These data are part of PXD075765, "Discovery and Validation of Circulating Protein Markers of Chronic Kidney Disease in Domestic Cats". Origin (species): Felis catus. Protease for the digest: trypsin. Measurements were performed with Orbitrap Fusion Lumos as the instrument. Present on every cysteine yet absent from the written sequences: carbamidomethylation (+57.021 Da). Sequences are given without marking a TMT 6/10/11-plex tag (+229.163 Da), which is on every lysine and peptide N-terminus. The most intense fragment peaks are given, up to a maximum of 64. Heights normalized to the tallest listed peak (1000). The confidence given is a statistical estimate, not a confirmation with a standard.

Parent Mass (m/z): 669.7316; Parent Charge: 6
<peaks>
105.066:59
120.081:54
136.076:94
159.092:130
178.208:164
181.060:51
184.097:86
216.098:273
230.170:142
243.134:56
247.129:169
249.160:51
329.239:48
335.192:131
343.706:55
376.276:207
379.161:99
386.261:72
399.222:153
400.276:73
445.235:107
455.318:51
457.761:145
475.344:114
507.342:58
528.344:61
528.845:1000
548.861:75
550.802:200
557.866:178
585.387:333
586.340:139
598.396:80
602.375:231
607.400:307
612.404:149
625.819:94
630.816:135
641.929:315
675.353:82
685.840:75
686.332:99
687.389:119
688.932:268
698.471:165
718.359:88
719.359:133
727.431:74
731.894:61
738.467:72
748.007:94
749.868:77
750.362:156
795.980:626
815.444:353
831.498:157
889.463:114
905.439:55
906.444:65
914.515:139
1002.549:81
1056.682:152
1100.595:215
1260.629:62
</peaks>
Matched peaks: 528.845 (y5^2) | 815.444 (b6) | 585.387 (y6^2) | 641.929 (y7^2) | 602.375 (y3) | 376.276 (y1) | 698.471 (y8^2) | 1056.682 (y5) | 230.170 (tag ion) | 586.340 (b4) | 914.515 (b7) | 687.389 (b5) | 889.463 (int(PFKGDD)) | 748.007 (y9^2) | 400.276 (b2) | 120.081 (immonium F) | 329.239 (b1)
Best candidate: VAEGTQVLELPFKGDDITM[+15.9949]VLILPKPEK
Conf.: highly likely, 90%
Modified residues: oxidation on M19
Molecular formula: C173[13C]16H314N36[15N]4O51S
Mass error: +2.8 ppm
Share of listed intensity explained: 39%
Cleavages seen: 13 of 27
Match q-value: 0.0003
Species: Felis catus
Precursor neutral mass: 4012.346 Da
Stretches of unproven order: E3-G4, L8-M19, P24-K25, P26-E27